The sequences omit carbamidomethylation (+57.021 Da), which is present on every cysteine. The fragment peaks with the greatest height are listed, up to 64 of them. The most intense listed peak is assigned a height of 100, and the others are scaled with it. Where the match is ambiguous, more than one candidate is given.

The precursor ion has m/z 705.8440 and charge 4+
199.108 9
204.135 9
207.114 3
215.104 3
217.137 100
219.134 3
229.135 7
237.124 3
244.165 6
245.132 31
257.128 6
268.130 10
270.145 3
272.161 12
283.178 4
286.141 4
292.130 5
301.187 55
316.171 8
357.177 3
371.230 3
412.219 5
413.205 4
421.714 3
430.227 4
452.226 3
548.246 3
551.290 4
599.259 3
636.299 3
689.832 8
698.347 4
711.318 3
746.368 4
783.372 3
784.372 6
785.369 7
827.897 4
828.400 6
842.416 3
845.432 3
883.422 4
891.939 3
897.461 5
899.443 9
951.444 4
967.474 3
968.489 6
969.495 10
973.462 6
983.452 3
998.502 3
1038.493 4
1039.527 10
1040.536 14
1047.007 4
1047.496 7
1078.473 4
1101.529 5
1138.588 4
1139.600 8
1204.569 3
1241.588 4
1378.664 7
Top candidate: none found

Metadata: The sample is from Bombyx mori. Protease: trypsin. MS instrument: Orbitrap Exploris 480 | fragmentation: HCD.